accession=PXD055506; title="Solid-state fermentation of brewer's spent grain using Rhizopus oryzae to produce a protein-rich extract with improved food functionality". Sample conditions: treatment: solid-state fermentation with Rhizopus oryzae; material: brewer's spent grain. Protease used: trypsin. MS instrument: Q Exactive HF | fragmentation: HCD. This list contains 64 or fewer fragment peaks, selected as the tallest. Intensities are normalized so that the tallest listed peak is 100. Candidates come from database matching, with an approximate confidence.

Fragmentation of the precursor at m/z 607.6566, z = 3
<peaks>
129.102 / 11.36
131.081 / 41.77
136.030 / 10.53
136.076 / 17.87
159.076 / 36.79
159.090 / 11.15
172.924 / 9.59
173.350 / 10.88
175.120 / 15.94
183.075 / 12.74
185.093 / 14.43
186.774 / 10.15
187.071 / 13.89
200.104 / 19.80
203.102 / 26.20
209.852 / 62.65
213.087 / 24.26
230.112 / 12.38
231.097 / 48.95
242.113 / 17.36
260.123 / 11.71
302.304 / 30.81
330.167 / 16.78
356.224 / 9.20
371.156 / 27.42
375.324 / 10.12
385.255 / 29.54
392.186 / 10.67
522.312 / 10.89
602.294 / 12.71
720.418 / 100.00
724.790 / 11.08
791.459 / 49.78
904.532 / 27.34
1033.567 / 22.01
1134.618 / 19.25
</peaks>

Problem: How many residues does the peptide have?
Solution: It has 17 residues.

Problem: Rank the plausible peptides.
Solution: SATEVAQTELAPTHPIR
Conf.: very high
Other possibilities: nothing close

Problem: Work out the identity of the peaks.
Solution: 131.08 a2 | 159.08 b2 | 175.12 y1 | 200.10 internal AQ | 203.10 internal TE-CO | 213.09 internal TE-H2O | 230.11 internal QT | 231.10 internal TE | 242.11 b3-H2O | 260.12 b3 | 330.17 internal TEV | 371.16 b4-H2O | 385.26 y3 | 522.31 y4 | 720.42 y6 | 791.46 y7 | 904.53 y8 | 1033.57 y9 | 1134.62 y10

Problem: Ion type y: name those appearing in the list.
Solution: y1, y3, y4, y6, y7, y8, y9 and y10.

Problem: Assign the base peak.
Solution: m/z 720.418: y6, the last 6 residues (PTHPIR), charge 1+.

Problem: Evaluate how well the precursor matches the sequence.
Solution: The mass error is +2.8 ppm, as the calculated m/z is 607.6549.

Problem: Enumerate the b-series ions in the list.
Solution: b2 and b3.